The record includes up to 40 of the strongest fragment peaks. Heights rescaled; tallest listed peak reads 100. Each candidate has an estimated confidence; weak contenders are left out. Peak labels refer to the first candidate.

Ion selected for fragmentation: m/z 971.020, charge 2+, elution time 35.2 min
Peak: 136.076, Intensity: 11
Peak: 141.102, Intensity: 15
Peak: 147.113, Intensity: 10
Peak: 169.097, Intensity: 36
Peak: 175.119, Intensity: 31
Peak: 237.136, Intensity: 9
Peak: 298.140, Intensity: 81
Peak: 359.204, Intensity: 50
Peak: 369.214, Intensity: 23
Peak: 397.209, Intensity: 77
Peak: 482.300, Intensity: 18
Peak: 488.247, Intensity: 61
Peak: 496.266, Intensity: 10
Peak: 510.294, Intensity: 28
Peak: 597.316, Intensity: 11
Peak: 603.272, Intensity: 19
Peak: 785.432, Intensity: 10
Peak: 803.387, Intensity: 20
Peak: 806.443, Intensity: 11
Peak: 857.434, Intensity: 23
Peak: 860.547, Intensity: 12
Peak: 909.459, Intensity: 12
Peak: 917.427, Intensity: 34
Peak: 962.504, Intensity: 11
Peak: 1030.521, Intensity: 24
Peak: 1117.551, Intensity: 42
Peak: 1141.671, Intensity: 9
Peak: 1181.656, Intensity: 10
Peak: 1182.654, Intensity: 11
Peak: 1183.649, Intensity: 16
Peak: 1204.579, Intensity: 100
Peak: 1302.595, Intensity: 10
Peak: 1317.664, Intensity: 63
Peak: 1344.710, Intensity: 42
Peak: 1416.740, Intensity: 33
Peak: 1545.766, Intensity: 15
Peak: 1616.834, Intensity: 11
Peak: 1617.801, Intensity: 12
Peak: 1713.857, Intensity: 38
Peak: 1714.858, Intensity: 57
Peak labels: {"y1": 175.119, "y3": 359.204, "y4": 488.247, "y5": 603.272, "y7": 803.387, "y8": 917.427, "y9": 1030.521, "y10": 1117.551, "y11": 1204.579, "y12": 1317.664, "y13": 1416.740, "y14": 1545.766, "y16": 1713.857, "y16^2+": 857.434, "parent-17^2+": 962.504, "int(PA-28)": 141.102, "int(PA)": 169.097, "int(PAE)": 298.140, "int(VPAE)": 397.209, "int(PAEVL)": 510.294, "y16 13C": 1714.858}
First choice: KVPAEVLSSLNSIDEPSR (confidence 99%)
Modifications: none
Molecular formula: C83H141N23O30
Monoisotopic mass: 1940.0215 Da
Share of listed intensity explained: 77%
Backbone bonds with an ion: 13 of 17
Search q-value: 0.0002
Observed mass: 1940.025 Da
Order not fixed by the main ion series: K1-V2, P3-A4, S12-I13, P16-S17

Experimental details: Digestion: trypsin. The experiment used Q Exactive as its mass spectrometer.